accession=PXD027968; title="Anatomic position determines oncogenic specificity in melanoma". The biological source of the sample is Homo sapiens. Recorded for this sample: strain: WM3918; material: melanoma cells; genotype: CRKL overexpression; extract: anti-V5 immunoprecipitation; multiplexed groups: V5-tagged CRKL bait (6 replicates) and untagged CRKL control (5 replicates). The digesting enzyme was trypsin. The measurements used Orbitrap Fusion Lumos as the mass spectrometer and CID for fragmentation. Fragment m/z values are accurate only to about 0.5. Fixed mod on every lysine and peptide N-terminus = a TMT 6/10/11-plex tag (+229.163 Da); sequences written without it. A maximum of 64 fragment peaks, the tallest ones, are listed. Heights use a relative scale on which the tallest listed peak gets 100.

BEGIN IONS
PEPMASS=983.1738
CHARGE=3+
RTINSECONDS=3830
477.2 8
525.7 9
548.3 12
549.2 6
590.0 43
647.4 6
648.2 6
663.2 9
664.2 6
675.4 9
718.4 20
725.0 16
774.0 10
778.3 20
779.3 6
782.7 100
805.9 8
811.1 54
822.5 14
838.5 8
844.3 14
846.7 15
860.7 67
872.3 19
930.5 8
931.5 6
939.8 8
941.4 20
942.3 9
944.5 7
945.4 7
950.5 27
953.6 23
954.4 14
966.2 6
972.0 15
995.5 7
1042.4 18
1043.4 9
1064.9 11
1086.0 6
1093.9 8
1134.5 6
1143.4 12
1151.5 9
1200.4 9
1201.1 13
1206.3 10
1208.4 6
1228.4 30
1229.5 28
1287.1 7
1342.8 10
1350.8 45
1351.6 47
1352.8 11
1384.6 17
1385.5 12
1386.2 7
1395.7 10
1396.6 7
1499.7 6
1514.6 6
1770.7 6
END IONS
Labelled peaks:
ion	m/z
y2	477.2
y3	548.3
y4	663.2
y5	778.3
y6	941.4
y7	1042.4
y8	1228.4
y10	1384.6
y11	1499.7
b6++	590.0
b8++	675.4
b9++	725.0
b10++	782.7
b11++	811.1
b12++	860.7
b13++	953.6
b15++	1086.0
b16++	1143.4
b17++	1200.4
b19++	1287.1
b13-H2O++	944.5
y5 M+1	779.3
y6 M+1	942.3
y7 M+1	1043.4
y8 M+1	1229.5
y10 M+1	1385.5
Ranked matches: {"KQYANDNGVDGVWTYDDATK": 0.99}
Formula: C122[13C]12H202N29[15N]3O42
Theoretical neutral mass: 2946.4968 Da
Share of listed intensity explained: 55%
Cleavages seen: 13 of 19
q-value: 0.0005
Protein match: Immunoglobulin G-binding protein G (spg, P06654)
Protein positions: 327-346
Peptide ends: one end was not made by the enzyme